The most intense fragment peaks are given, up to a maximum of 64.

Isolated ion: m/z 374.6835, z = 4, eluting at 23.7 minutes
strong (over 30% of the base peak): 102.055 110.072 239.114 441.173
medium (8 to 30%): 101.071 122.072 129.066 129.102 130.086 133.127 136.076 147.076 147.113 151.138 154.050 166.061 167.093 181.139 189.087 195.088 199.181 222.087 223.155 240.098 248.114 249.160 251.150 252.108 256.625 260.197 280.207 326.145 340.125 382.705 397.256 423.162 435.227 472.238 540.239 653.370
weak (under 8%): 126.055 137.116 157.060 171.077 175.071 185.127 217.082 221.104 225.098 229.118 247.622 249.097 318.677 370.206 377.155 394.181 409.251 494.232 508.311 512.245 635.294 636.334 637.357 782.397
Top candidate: THSDVSSEQQHLK
Confidence: firm, 99%
Lower-ranked matches: none found
Elemental formula: C61H98N20O24 | Monoisotopic mass: 1494.7063 Da | Bonds covered: 9 of 12
Peak annotations: 101.071 (immonium Q), 102.055 (immonium E), 110.072 (immonium H), 129.102 (y1-H2O+), 130.086 (y1-NH3+), 147.076 (SS-CO internal), 147.113 (y1+), 157.060 (SS-H2O internal), 175.071 (SS internal), 189.087 (SE-CO internal), 217.082 (SE internal), 221.104 (b2-H2O+), 223.155 (HL-CO internal), 225.098 (HS internal), 239.114 (b2+), 251.150 (HL internal), 260.197 (y2+), 318.677 (y5-NH3++), 326.145 (b3+), 340.125 (HSD internal), 382.705 (y6-H2O++), 394.181 (QQH internal), 397.256 (y3+), 423.162 (b4-H2O+), 435.227 (y7++), 441.173 (b4+), 512.245 (a5+), 540.239 (b5+), 653.370 (y5+)

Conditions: Organism(s): Homo sapiens. Experimental condition: material: cultured cells; method: SILAC triplex (light, medium, heavy), Q Exactive HCD DDA; mixed cell types: embryonic stem cells, embryonic stem cell-derived MSC, bone marrow-derived MSC; extract: cytosolic protein fraction; fraction: 6. Peptides were produced with trypsin as the protease. How were the ions fragmented? By HCD.